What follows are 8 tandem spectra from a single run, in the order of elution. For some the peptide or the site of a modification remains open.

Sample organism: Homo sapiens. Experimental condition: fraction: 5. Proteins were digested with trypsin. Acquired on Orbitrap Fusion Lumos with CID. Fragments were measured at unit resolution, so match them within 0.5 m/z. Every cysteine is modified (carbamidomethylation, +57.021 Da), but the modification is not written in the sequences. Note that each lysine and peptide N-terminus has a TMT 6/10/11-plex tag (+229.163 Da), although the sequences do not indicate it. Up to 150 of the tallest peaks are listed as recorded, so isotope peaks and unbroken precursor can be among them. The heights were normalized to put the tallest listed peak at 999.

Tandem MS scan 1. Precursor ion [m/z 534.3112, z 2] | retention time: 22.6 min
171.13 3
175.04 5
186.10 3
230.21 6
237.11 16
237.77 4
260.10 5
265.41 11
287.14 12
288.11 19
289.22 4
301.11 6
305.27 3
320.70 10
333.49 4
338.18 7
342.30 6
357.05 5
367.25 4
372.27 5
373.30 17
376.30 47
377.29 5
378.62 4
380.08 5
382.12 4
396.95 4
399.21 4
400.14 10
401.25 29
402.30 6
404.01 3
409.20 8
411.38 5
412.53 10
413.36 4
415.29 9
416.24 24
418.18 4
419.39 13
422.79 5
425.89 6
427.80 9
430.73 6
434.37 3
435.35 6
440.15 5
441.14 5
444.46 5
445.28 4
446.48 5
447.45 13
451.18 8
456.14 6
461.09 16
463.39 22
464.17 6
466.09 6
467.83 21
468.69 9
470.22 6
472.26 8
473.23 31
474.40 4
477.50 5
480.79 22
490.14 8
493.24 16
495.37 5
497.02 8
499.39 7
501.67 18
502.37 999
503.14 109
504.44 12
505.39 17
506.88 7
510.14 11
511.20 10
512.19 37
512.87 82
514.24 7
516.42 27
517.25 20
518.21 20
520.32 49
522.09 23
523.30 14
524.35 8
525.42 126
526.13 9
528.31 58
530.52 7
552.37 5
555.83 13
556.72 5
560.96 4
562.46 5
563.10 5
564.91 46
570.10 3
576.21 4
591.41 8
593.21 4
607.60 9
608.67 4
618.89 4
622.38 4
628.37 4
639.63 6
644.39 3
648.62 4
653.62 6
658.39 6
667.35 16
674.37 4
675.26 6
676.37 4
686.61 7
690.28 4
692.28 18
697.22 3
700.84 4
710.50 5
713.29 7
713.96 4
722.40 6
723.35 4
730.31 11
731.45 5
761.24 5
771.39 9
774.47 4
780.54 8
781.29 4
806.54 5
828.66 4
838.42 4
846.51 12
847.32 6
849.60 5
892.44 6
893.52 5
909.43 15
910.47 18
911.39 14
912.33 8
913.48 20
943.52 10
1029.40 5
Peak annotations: y(3) +LLR = 401.25, y(4) +D = 516.42, p-H2O(2+) = 525.42, y(3) iso1 = 402.30
Sequence: AHNDLLR
Chance of being right: 75%
Measured neutral mass: 1066.608 Da

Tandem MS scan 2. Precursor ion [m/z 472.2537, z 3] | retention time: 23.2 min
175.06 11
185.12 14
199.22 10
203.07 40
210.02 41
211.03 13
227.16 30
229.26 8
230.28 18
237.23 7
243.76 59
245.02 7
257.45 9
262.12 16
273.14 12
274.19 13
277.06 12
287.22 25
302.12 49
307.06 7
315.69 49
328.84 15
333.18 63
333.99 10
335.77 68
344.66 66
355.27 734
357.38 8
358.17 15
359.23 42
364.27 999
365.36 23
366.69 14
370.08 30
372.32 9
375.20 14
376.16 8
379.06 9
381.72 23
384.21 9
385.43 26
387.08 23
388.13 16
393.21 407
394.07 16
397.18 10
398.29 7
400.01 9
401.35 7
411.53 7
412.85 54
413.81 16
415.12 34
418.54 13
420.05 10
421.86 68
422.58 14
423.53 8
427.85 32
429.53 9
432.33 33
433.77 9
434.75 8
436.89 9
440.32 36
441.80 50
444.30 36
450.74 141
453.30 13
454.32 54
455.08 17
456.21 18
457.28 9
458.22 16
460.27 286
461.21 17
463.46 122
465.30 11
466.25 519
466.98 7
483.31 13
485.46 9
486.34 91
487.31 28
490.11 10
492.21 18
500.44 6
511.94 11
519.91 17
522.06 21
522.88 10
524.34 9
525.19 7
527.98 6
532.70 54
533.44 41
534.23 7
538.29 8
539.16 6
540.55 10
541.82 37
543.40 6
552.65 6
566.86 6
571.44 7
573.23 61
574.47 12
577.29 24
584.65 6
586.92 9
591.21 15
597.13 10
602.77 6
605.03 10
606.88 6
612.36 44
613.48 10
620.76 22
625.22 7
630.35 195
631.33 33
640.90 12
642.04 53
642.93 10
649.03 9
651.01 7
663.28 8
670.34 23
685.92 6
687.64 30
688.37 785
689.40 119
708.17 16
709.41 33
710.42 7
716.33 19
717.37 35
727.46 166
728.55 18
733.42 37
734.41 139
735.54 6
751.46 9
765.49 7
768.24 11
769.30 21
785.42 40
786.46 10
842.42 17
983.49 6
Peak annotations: y(3) +ASR = 333.18, y(4) +V = 432.33, y(6) +PT = 630.35, y(6)(2+) = 315.69, y(7) +P = 727.46, y(7)(2+) = 364.27, y(8)(2+) +D = 421.86, b(3) +QGA = 486.34, b(5) +SD = 688.37, b(6) +P = 785.42, b(6)(2+) = 393.21, b(7)(2+) +P = 441.80, b(9)(2+) +TV = 541.82, b(10)(2+) +A = 577.29, y(7)-H2O = 709.41, y(7)-H2O(2+) = 355.27, b(5)-H2O = 670.34, p-H2O(3+) = 466.25, b(3) iso1 = 487.31, y(6) iso1 = 631.33, b(5) iso1 = 689.40, y(7)-H2O iso1 = 710.42, y(7) iso1 = 728.55, b(6) iso1 = 786.46
Sequence: QGASDPPTVASR
Chance of being right: 99%
Error: -1.6 ppm
Explained intensity: 61%
Protein match: Ladinin-1 (LAD1, O00515)
Position in protein: 324-335
Measured neutral mass: 1413.739 Da

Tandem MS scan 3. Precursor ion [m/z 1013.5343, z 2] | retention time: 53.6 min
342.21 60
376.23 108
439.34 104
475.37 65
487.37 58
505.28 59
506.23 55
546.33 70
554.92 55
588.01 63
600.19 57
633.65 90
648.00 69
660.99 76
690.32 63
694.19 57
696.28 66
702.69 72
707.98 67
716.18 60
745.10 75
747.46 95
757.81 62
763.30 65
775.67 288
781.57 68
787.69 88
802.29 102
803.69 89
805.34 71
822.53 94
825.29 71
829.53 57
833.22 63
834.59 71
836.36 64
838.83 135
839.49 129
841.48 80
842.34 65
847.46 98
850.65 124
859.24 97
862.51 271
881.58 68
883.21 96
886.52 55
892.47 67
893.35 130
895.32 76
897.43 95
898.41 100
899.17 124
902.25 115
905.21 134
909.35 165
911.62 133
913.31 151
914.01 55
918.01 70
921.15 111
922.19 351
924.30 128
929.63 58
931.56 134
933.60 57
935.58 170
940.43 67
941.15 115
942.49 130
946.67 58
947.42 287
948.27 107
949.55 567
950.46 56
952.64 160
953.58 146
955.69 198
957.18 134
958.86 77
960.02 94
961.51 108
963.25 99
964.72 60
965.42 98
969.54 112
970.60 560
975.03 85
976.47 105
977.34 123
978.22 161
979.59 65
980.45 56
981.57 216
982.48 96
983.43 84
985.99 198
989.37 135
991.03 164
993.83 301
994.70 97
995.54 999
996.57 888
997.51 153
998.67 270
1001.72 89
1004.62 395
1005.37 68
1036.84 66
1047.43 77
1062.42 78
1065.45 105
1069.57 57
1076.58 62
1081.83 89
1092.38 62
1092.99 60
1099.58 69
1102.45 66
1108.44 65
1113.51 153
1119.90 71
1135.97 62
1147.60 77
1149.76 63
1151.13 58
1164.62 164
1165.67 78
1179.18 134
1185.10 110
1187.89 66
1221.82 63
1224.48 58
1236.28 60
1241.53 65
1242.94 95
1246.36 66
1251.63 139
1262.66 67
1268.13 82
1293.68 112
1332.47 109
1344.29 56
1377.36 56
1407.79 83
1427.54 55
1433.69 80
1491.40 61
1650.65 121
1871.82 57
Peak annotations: y(1) +K = 376.23, y(5) = 775.67, y(6) +S = 862.51, y(7) +V = 961.51, y(10) +NSM = 1293.68, y(11) +N = 1407.79, b(3) +TSS = 505.28, b(6) +NNN = 847.46, b(8) +SM = 1065.45, b(9) +V = 1164.62, b(10) +S = 1251.63, b(14) = 1650.65, b(3)-H2O = 487.37, b(6)-H2O = 829.53, b(8)-H2O = 1047.43, b(9)-NH3 = 1147.60, p-H2O(2+) = 1004.62, b(9) iso1 = 1165.67
Sequence: TSSNNNSMVSNTLAK
Chance of being right: 90%
Error: -1.3 ppm
Explained intensity: 13%
Protein match: Nibrin (NBN, O60934)
Position in protein: 409-423
Measured neutral mass: 2025.054 Da

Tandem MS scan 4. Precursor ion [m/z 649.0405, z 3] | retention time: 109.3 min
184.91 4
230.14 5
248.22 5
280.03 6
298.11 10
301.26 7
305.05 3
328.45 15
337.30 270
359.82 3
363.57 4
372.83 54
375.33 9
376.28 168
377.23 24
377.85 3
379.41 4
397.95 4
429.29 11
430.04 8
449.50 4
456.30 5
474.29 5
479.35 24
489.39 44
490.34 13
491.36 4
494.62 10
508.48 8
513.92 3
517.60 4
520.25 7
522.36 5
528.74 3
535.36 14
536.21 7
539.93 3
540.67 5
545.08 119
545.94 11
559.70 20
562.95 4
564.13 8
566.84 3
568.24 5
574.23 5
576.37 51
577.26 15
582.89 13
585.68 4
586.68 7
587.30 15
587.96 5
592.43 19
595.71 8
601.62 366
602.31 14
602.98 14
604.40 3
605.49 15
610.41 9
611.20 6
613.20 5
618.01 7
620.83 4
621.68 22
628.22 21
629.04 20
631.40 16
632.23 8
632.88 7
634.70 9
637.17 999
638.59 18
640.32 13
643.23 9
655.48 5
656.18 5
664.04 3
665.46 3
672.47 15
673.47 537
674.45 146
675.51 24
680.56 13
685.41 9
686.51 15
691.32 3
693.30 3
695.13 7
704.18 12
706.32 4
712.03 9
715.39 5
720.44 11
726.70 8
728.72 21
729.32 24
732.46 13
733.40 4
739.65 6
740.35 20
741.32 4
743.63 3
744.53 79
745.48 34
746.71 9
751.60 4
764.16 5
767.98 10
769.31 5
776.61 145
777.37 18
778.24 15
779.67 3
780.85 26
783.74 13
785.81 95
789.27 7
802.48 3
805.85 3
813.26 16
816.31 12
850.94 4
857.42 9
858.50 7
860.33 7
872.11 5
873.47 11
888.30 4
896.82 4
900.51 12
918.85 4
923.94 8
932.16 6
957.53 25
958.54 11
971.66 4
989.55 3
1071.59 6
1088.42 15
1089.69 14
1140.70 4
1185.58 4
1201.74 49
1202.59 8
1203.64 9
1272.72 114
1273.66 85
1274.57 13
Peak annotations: y(1) +K = 376.28, y(2) +L = 489.39, y(3) +S = 576.37, y(4) +P = 673.47, y(4)(2+) = 337.30, y(5) +A = 744.53, y(5)(2+) = 372.83, b(6) = 957.53, b(6)(2+) = 479.35, b(7)(2+) +M = 545.08, b(8) +L = 1201.74, b(8)(2+) = 601.62, b(9) +A = 1272.72, b(9)(2+) = 637.17, b(12)(2+) +PSL = 785.81, b(12)-H2O(2+) = 776.61, y(1) iso1 = 377.23, y(2) iso1 = 490.34, y(3) iso1 = 577.26, y(4) iso1 = 674.45, b(6) iso1 = 958.54, b(8) iso1 = 1202.59, b(9) iso1 = 1273.66
Sequence: LIEEENMLAPSLK
Chance of being right: 99%
Error: -0.6 ppm
Explained intensity: 75%
Protein match: Gamma-tubulin complex component 4 (TUBGCP4, Q9UGJ1)
Position in protein: 243-255
Measured neutral mass: 1944.100 Da

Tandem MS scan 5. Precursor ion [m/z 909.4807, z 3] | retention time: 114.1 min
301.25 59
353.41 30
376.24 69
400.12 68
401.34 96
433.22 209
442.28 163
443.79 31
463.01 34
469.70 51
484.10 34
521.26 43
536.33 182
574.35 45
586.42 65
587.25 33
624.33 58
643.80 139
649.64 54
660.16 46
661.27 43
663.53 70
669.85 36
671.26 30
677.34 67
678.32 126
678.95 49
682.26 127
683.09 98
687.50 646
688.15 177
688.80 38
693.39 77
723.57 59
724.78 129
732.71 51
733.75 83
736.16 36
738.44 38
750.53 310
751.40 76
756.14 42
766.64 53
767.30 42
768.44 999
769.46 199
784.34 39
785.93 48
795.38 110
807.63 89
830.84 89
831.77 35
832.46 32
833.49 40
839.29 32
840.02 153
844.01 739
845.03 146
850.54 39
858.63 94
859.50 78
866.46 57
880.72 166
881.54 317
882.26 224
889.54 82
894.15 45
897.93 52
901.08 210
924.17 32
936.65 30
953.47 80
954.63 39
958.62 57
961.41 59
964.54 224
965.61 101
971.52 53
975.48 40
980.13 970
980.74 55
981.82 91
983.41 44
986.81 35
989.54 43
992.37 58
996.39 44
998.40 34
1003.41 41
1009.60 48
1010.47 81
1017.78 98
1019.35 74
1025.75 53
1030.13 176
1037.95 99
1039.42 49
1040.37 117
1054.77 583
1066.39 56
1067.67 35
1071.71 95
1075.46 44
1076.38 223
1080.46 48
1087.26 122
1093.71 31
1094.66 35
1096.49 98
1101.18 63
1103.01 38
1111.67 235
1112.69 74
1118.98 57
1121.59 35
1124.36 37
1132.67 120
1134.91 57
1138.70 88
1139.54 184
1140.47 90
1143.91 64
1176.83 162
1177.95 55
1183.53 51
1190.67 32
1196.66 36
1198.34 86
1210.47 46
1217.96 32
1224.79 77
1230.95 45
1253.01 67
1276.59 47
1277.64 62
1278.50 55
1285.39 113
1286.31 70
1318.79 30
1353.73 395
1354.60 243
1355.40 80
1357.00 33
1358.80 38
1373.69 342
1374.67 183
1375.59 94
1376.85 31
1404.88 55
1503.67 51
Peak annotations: y(1) +K = 376.24, y(2) +C = 536.33, y(4) +TL = 750.53, y(5) +M = 881.54, y(6) +E = 1010.47, y(7) +E = 1139.54, y(8) +H = 1276.59, y(9) +P = 1373.69, y(9)(2+) = 687.50, y(12)(2+) +FLE = 882.26, y(14)(2+) +PV = 980.13, y(15)(2+) +D = 1037.95, b(2) +VL = 442.28, b(5) +PND = 768.44, b(7) +PV = 964.54, b(8) +F = 1111.67, b(9) +L = 1224.79, b(10) +E = 1353.73, b(17)(2+) = 1096.49, y(7)-H2O = 1121.59, y(9)-H2O(2+) = 678.32, b(17)-H2O(2+) = 1087.26, a(1) = 301.25, b(5) iso1 = 769.46, b(7) iso1 = 965.61, b(8) iso1 = 1112.69, y(7) iso1 = 1140.47, b(10) iso1 = 1354.60, y(9) iso1 = 1374.67
Sequence: VLPNDPVFLEPHEEMTLCK
Chance of being right: 99%
Error: -0.8 ppm
Explained intensity: 43%
Protein match: Cyclin-H (CCNH, P51946)
Position in protein: 40-58
Measured neutral mass: 2725.420 Da

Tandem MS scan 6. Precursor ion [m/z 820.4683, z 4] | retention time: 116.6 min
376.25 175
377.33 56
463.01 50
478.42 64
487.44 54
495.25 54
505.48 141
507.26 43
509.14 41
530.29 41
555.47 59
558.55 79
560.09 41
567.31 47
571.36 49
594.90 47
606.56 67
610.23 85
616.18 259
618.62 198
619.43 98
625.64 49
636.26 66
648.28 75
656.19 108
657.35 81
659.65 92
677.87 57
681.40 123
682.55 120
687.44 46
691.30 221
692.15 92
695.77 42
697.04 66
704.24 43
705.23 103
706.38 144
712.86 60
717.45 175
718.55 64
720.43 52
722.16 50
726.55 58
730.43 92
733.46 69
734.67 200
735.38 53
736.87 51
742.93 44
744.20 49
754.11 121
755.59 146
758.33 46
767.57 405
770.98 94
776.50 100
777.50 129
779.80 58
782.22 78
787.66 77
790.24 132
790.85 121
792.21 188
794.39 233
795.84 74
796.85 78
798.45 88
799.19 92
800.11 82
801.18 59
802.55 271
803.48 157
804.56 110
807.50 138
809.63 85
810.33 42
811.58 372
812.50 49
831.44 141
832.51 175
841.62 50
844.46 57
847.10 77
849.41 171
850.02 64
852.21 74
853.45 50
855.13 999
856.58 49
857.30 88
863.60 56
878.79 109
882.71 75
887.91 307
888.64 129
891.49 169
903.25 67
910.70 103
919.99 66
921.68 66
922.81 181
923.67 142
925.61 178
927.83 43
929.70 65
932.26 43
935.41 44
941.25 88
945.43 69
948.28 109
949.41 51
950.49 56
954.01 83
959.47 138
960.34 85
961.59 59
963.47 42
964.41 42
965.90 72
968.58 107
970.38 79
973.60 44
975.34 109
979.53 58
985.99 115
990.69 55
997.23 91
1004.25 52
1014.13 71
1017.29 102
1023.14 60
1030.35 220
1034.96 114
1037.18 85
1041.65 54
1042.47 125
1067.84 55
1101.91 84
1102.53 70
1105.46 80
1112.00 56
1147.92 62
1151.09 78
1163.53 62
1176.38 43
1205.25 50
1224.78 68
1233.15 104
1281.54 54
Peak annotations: y(1) +K = 376.25, y(4) +VLE = 717.45, y(5) +D = 832.51, y(6) +F = 979.53, y(17)(2+) = 1233.15, b(14)(3+) = 767.57, b(16)(3+) +FD = 855.13, b(17)(3+) +V = 887.91, b(5)-H2O = 1041.65, y(1) iso1 = 377.33, y(4) iso1 = 718.55
Sequence: KLDEDSLTKQPEEVFDVLEK
Chance of being right: 95%
Error: -0.8 ppm
Explained intensity: 17%
Protein match: Serine/threonine-protein kinase 4 (STK4, Q13043)
Position in protein: 16-35
Measured neutral mass: 3277.844 Da

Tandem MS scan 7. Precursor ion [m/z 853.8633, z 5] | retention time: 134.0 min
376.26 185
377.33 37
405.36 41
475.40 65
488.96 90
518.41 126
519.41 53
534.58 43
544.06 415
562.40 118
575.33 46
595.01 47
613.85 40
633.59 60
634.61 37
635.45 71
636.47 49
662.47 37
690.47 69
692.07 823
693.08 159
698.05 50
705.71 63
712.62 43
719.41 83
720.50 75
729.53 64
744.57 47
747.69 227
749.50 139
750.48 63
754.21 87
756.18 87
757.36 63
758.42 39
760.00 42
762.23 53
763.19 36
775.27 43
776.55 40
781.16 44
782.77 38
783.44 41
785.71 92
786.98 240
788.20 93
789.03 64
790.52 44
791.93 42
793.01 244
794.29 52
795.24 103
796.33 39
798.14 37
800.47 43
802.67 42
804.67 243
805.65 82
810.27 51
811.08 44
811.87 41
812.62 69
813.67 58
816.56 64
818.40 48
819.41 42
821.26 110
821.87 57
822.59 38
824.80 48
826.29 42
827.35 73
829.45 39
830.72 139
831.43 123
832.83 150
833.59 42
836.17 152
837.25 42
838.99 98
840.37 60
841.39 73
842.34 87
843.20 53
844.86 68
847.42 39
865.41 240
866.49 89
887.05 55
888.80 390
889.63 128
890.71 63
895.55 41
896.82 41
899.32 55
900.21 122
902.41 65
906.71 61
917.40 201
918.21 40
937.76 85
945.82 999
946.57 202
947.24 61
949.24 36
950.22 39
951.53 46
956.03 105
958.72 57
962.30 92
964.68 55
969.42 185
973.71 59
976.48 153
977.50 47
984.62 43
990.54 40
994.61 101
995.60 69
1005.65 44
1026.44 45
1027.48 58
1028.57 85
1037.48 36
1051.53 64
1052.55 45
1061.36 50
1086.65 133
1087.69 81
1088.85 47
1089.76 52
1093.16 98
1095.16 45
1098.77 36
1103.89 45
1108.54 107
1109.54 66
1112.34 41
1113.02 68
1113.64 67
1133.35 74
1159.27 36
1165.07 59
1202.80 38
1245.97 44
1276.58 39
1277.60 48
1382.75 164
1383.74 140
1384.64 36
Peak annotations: y(1) +K = 376.26, y(2) +V = 475.40, y(3) +S = 562.40, y(9) = 1086.65, y(9)(2+) = 544.06, y(13)(2+) = 756.18, y(14)(2+) +P = 804.67, y(16)(2+) +PA = 888.80, y(18)(2+) +GG = 945.82, b(6) = 865.41, b(7) +P = 962.30, b(11) = 1382.75, b(11)(2+) = 692.07, b(5)-H2O = 719.41, y(1) iso1 = 377.33, b(6) iso1 = 866.49, y(9) iso1 = 1087.69, b(11) iso1 = 1383.74
Sequence: AS[Phospho]PATQPPPLLPPSATGPDATVGGPAPTPLLPPSATASVK
Chance of being right: 85%
Error: -0.0 ppm
Explained intensity: 32%
Protein match: KH domain-containing, RNA-binding, signal transduction-associated protein 1 (KHDRBS1, Q07666)
Position in protein: 57-96
Measured neutral mass: 4264.280 Da

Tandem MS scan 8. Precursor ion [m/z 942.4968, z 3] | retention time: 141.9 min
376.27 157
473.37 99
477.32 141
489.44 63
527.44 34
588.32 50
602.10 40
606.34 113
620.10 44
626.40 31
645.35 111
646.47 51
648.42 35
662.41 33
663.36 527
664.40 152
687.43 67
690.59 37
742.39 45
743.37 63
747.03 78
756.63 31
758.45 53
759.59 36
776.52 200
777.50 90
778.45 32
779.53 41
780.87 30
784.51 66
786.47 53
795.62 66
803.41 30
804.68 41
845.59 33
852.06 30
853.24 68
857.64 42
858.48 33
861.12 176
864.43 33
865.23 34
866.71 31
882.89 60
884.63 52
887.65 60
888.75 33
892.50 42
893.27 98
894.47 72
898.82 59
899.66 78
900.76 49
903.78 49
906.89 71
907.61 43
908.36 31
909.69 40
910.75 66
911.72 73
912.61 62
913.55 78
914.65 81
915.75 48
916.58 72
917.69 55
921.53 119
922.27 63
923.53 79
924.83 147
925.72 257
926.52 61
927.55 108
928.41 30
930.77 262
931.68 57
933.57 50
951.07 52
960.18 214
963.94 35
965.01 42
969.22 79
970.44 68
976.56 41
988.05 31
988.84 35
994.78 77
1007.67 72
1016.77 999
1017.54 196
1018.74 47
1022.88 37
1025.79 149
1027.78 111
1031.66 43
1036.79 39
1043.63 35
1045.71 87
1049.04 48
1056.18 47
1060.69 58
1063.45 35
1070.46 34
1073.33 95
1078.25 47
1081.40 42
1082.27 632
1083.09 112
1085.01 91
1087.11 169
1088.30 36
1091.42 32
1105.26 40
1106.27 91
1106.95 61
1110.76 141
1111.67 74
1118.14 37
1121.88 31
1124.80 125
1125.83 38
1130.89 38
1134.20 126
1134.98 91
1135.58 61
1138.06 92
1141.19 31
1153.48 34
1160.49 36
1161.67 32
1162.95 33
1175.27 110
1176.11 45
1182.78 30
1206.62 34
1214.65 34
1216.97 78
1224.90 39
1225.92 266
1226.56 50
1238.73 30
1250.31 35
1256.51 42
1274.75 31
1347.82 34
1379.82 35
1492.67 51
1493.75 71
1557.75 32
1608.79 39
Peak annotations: y(1) +K = 376.27, y(2) +T = 477.32, y(3) +E = 606.34, y(4) +G = 663.36, y(5) +L = 776.52, y(7) +SI = 976.56, b(3) +LLA = 527.44, b(5) +SE = 743.37, b(9) = 1135.58, b(12) +DEI = 1492.67, b(14)(2+) +DL = 861.12, b(15)(2+) +E = 925.72, b(17)(2+) +SI = 1025.79, b(18)(2+) +L = 1082.27, b(19)(2+) +G = 1110.76, b(20)(2+) +E = 1175.27, b(21)(2+) +T = 1225.92, y(3)-H2O = 588.32, y(4)-H2O = 645.35, y(5)-H2O = 758.45, b(16)-H2O(2+) = 960.18, b(17)-H2O(2+) = 1016.77, b(18)-H2O(2+) = 1073.33, y(4)-H2O iso1 = 646.47, y(4) iso1 = 664.40, y(5) iso1 = 777.50
Sequence: LLASEGSTM[Oxidation]DEIDLESILGETK
Chance of being right: 90%
Error: +0.6 ppm
Explained intensity: 41%
Protein match: Chromodomain-helicase-DNA-binding protein 1-like (CHD1L, Q86WJ1)
Position in protein: 525-546
Measured neutral mass: 2824.469 Da